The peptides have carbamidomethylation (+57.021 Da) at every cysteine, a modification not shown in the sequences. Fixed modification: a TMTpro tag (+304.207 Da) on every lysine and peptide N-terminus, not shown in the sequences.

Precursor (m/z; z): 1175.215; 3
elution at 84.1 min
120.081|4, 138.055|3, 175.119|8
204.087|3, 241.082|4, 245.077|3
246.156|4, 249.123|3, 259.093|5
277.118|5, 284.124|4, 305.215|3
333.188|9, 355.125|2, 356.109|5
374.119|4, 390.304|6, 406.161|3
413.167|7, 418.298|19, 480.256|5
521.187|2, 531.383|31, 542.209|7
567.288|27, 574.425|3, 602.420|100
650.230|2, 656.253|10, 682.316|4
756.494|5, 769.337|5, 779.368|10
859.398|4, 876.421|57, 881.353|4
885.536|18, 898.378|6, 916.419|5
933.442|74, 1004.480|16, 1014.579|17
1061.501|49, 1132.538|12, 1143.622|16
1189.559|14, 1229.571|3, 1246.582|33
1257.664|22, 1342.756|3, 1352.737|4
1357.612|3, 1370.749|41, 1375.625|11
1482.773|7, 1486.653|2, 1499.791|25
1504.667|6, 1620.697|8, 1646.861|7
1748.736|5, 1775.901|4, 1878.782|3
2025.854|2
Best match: ILAPGEEENLEFEEDEEGGAGAGPPDSFSAR (0.99)
Modifications: only the fixed ones | Formula: C145[13C]7H228N36[15N]2O58 | Bond coverage: 28 of 30 | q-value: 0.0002 | Order not fixed by the main ion series: P4-G5, E14-D15
Fragment ions:
m/z 602.42: b3
m/z 933.44: y9
m/z 876.42: y8
m/z 1061.50: y11
m/z 1370.75: b10
m/z 1246.58: y14
m/z 531.38: b2
m/z 567.29: y5
m/z 1499.79: b11
m/z 1257.66: b9
m/z 418.30: b1
m/z 885.54: b6
m/z 1014.58: b7
m/z 1143.62: b8
m/z 1004.48: y10
m/z 1189.56: y13
m/z 1132.54: y12
m/z 1375.63: y15
m/z 656.25: PGEEEN internal
m/z 779.37: y7
m/z 333.19: y3
m/z 175.12: y1
m/z 542.21: PGEEE internal
m/z 413.17: PGEE internal
m/z 1646.86: b12
m/z 1482.77: b11-NH3
m/z 1504.67: y16
m/z 390.30: a1
m/z 277.12: EF internal
m/z 356.11: EED-H2O internal
m/z 916.42: y9-NH3
m/z 259.09: EE internal
m/z 756.49: b5
m/z 1748.74: y18
m/z 480.26: y4
m/z 1352.74: b10-H2O
m/z 374.12: EED internal
m/z 859.40: y8-NH3
m/z 1775.90: b13
m/z 246.16: y2
m/z 120.08: F immonium
m/z 284.12: PGE internal
m/z 241.08: EE-H2O internal
m/z 682.32: y6
m/z 574.43: a3
m/z 245.08: ED internal
m/z 406.16: EFE internal
m/z 305.22: cleaved tag
m/z 1357.61: y15-H2O
m/z 1342.76: a10
m/z 249.12: EF-CO internal
m/z 1486.65: y16-H2O
m/z 521.19: FEED internal

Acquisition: Organism(s): Rattus norvegicus. Experimental condition: material: hippocampus; time: aged (70 weeks old at start); tmt mix: ethanol gavage and water gavage rats; fraction: 6. The proteins had been digested by trypsin. MS used: Q Exactive HF.